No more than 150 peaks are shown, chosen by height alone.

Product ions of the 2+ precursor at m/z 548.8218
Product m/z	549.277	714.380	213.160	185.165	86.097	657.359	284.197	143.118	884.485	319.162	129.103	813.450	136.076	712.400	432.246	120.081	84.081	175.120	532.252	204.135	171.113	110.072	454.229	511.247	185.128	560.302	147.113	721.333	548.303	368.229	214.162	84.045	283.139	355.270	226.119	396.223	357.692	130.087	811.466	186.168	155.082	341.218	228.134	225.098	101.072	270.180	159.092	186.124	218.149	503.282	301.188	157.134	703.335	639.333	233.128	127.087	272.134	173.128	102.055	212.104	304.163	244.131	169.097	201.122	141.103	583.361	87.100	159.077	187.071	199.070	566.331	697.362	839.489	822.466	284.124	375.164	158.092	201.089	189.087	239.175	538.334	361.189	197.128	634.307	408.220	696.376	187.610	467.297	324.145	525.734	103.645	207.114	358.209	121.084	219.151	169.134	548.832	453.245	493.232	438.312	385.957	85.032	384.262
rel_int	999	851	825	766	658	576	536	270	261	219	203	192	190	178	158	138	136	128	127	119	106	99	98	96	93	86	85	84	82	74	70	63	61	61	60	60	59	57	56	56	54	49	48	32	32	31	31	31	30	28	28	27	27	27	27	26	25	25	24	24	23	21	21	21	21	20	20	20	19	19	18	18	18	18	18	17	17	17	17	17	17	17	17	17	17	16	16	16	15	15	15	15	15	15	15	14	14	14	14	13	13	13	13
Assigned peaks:
mz,ion
147.11,y1 +K
319.16,y2 +D[Carbamidomethyl]
432.25,y3 +L
503.28,y4 +A
560.30,y5 +G
657.36,y6 +P
714.38,y7 +G
357.69,y7++
813.45,y8 +V
884.49,y9 +A
213.16,b2 +VL
284.20,b3 +A
129.10,y1-H2O
130.09,y1-NH3
696.38,y7-H2O
185.17,a2
127.09,internal GP-CO
143.12,internal AV-CO
155.08,internal GP
157.13,internal LA-CO
171.11,internal AV
185.13,internal LA
212.10,internal GPG
226.12,internal PGA
228.13,internal AVG
283.14,internal GPGA
341.22,internal LAVG
84.08,imm. K-NH3
86.10,imm. L/I
87.10,imm. L/I isotope
186.17,a2 isotope
214.16,b2 isotope
Peptide call: VLAVGPGALD[Carbamidomethyl]K
ID confidence: 75%
Observed mass: 1095.629 Da

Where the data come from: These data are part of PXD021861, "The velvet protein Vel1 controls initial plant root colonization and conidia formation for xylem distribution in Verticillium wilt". The sample material stems from Verticillium dahliae JR2. Experimental condition: strain: JR2; material: mycelium; medium: potato dextrose medium; time: 72 h growth; extract: GFP-Trap affinity pull-down. The proteins had been digested by trypsin. Instrument = Q Exactive HF. Note that fragments of known charge are reported as if singly charged.